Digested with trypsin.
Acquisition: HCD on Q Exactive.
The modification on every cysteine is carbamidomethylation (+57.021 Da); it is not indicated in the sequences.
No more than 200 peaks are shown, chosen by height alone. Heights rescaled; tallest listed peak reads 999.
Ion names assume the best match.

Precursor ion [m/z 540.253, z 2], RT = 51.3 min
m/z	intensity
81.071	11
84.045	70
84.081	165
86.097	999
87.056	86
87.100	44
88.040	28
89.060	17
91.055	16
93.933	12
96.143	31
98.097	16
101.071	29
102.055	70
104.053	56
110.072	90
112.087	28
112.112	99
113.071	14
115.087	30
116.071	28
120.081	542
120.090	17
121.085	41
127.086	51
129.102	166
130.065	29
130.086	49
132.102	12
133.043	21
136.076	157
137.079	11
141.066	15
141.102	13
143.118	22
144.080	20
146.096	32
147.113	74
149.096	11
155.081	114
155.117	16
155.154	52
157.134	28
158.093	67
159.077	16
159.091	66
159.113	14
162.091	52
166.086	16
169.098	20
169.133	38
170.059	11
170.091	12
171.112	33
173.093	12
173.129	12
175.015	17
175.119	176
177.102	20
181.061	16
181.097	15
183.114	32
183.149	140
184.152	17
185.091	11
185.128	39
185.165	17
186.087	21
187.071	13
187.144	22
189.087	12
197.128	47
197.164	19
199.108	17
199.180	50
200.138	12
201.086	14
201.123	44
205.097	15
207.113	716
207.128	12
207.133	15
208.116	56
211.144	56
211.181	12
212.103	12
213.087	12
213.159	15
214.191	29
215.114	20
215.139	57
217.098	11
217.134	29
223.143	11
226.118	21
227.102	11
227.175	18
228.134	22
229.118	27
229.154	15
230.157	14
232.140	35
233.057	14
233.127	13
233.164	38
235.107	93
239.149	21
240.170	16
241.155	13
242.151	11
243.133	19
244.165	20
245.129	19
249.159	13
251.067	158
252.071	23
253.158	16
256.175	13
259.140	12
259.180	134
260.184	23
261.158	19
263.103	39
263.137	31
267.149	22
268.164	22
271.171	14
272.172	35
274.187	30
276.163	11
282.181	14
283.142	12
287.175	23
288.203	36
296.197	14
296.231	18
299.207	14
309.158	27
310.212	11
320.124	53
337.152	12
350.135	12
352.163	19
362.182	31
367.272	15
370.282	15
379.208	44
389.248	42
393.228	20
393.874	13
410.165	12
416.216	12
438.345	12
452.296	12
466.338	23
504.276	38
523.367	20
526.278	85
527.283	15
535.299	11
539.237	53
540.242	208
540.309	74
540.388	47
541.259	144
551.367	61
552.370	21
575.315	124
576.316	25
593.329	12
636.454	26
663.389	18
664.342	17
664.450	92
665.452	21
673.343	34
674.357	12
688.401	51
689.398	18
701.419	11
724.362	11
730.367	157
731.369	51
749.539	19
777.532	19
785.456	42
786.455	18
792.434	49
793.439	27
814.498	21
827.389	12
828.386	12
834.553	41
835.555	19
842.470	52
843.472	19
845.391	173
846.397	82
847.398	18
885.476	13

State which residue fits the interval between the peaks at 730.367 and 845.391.
The step is 115.024; aspartate (D) has residue mass 115.027 and matches it.

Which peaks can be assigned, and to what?
175.12 = y1, 232.14 = y2, 379.21 = y3, 526.28 = y4, 673.34 = y5, 730.37 = y6, 845.39 = y7, 235.11 = b2, 350.14 = b3, 158.09 = y1-NH3, 215.11 = y2-NH3, 362.18 = y3-NH3, 827.39 = y7-H2O, 217.10 = b2-H2O, 207.11 = a2, 320.12 = internal FDG, 352.16 = internal GFF, 88.04 = D immonium, 112.09 = R-NH3 immonium, 120.08 = F immonium, 121.09 = F immonium iso1, 208.12 = a2 iso1, 527.28 = y4 iso1, 731.37 = y6 iso1, 828.39 = y7-H2O iso1, 846.40 = y7 iso1, 847.40 = y7 iso2

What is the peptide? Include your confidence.
SFDGFFFGR
Estimated probability: 99%